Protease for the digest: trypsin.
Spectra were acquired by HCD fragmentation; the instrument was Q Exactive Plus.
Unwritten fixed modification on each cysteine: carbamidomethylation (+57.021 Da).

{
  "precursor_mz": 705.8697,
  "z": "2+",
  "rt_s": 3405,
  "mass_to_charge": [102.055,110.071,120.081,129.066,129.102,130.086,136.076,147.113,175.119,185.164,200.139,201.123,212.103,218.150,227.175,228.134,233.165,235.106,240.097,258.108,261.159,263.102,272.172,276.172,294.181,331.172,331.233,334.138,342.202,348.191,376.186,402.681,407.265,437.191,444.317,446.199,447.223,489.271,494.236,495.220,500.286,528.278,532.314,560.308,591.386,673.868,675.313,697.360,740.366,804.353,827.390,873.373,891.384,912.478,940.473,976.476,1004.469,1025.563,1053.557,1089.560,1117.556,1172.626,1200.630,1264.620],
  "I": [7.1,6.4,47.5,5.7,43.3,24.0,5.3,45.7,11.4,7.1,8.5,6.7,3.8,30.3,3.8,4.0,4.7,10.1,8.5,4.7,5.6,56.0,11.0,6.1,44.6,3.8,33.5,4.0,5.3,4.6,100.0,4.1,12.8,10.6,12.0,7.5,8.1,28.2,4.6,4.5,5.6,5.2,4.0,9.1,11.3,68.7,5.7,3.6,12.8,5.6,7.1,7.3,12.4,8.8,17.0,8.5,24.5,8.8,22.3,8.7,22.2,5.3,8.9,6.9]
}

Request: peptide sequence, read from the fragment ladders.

The 2+ precursor ion, m/z 705.8697, has neutral mass 1409.725 Da.

y ions in order from the C-terminus, measured from water plus a proton (19.018):
y1 147.113: +128.095 = K
y2 294.181: +147.068 = F
y3 407.265: +113.084 = L/I
Going from the last y ion to the whole peptide (MH+): 1003.47 = residues left unassigned

Reading from the N-terminal end, the b series starts at a proton (1.007):
b? 528.278: +527.271 = residues left unassigned
b? 675.313: +147.035 = M(+15.99)
b? 804.353: +129.040 = E
b? 891.384: +87.031 = S
b? 1004.469: +113.085 = L/I
b? 1117.556: +113.087 = L/I
b? 1264.620: +147.064 = F
MH+ minus water minus the last b ion: 128.10 = K

The steps fix (527.271 Da)M(+15.99)ESLLFK, where a mass stands for residues that they leave open. L is written for L/I.

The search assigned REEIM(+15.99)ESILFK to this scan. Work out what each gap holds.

527.271 = REEI (calculated 527.270)
The whole peptide comes to 1409.722 Da, against 1409.725 measured.

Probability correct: 0.99
Annotation:
  102.055 E immonium
  120.081 F immonium
  129.102 y1-H2O
  130.086 y1-NH3
  147.113 y1
  276.172 y2-H2O
  294.181 y2
  402.681 b6++
  407.265 y3
  437.191 b7-H2O++
  446.199 b7++
  500.286 a4
  528.278 b4
  673.868 parent-CH4SO++
  675.313 b5
  697.360 parent-NH3++
  804.353 b6
  827.390 b7-CH4SO
  873.373 b7-H2O
  891.384 b7
  940.473 b8-CH4SO
  976.476 a8
  1004.469 b8
  1053.557 b9-CH4SO
  1089.560 a9
  1117.556 b9
  1200.630 b10-CH4SO
  1264.620 b10